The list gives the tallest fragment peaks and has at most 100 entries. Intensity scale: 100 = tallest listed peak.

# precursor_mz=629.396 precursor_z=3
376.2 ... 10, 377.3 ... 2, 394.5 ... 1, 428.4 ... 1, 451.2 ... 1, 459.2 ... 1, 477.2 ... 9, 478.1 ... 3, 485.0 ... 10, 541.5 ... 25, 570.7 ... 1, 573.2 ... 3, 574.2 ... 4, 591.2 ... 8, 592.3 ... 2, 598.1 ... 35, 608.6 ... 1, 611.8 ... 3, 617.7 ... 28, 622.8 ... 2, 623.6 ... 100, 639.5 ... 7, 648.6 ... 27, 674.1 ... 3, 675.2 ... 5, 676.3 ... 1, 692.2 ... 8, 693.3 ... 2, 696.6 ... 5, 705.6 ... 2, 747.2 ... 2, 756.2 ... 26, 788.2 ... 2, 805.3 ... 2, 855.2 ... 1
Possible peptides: {"(+229.16)-SLPSLQILLTNTK(+229.16)": "almost certain, 99%"}
Intensity explained: 82% | Backbone bonds with an ion: 6 of 12 | Order taken from the database: S1-I7
Annotation: 376.2 y1, 377.3 y1 M+1, 477.2 y2, 478.1 y2 M+1, 485.0 b7++, 541.5 b8++, 573.2 y3-H2O, 574.2 y3-NH3, 591.2 y3, 592.3 y3 M+1, 598.1 b9++, 623.6 parent-H2O+++, 648.6 b10++, 675.2 y4-NH3, 676.3 y4-NH3 M+1, 692.2 y4, 693.3 y4 M+1, 756.2 b12++, 805.3 y5

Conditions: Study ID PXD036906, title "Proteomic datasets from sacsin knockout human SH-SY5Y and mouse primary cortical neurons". The sample comes from Mus musculus. Digestion enzyme: trypsin. Spectra were acquired by CID fragmentation. Low-resolution MS/MS; allow 0.5 m/z on fragment masses.